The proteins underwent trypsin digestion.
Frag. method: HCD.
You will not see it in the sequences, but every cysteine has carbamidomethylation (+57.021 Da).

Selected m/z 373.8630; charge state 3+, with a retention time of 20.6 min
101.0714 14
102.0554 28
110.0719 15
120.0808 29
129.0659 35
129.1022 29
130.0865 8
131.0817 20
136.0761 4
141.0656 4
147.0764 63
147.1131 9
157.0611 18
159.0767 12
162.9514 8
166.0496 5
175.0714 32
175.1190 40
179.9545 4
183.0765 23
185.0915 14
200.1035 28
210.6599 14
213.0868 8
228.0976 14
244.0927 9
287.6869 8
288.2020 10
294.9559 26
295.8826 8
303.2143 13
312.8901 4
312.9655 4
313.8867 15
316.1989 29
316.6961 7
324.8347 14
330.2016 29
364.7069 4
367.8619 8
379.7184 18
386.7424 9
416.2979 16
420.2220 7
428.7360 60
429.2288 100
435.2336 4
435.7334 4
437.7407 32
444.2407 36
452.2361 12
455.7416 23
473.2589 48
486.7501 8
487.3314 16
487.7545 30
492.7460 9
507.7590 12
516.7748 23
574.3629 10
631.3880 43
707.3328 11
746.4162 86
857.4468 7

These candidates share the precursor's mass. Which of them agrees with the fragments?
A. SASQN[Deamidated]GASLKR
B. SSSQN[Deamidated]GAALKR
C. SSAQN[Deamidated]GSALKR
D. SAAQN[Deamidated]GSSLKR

Answer: C
Totals of matched b and y ions: 11 for A, 7 for B, 13 for C and 5 for D.

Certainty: confident
Labelled peaks: y1 = 175.1190; y2 = 303.2143; y3 = 416.2979; y4 = 487.3314; y5 = 574.3629; y5^2 = 287.6869; y6 = 631.3880; y6^2 = 316.1989; y7 = 746.4162; y8^2 = 437.7407; y9^2 = 473.2589; y10^2 = 516.7748; b2 = 175.0714; y7-18^2 = 364.7069; y8-17 = 857.4468; y8-18^2 = 428.7360; y8-17^2 = 429.2288; b2-18 = 157.0611; b3-18 = 228.0976; a2 = 147.0764; p-18^3 = 367.8619; internal SA-28 = 131.0817; internal SA-18 = 141.0656; internal SA = 159.0767; internal AQ = 200.1035; internal QN[Deamidated] = 244.0927; immonium Q = 101.0714